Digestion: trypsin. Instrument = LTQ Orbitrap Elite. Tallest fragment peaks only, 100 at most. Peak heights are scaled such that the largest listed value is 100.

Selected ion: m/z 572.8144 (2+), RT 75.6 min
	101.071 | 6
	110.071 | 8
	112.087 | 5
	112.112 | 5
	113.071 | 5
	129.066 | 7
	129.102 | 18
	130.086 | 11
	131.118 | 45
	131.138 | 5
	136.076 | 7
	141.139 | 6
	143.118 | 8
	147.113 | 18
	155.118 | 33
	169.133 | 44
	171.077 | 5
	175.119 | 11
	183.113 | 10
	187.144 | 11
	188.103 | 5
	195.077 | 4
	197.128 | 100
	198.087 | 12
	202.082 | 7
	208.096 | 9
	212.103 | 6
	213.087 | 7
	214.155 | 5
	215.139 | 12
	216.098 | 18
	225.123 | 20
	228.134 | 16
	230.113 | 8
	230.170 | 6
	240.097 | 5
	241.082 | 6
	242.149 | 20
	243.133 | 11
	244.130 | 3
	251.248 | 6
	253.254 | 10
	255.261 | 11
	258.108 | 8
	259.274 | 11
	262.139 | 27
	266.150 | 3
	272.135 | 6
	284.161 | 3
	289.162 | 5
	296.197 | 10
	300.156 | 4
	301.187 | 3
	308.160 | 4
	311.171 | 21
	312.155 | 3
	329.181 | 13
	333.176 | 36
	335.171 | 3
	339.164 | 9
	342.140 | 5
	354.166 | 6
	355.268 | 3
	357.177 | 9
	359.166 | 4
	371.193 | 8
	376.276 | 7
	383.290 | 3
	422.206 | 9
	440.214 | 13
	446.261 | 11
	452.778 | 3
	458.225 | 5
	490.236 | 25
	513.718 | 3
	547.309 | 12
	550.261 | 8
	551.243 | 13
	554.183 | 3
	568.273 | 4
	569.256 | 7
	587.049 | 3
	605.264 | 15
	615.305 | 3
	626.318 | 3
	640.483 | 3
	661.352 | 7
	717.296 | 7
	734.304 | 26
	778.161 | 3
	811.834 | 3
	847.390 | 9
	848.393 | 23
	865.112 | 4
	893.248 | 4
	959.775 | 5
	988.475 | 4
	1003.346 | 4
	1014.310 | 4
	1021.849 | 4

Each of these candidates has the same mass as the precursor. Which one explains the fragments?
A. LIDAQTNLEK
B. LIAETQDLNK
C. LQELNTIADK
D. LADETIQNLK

Option: C; peptide: LQELNTIADK.

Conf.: 99%
Fragment matches: immonium Q (101.071), y1-H2O (129.102), y1-NH3 (130.086), y1 (147.113), a2 (214.155), b2-NH3 (225.123), b2 (242.149), y2-H2O (244.130), y2 (262.139), y3 (333.176), b3-NH3 (354.166), b3 (371.193), y4 (446.261), y5 (547.309), y6 (661.352)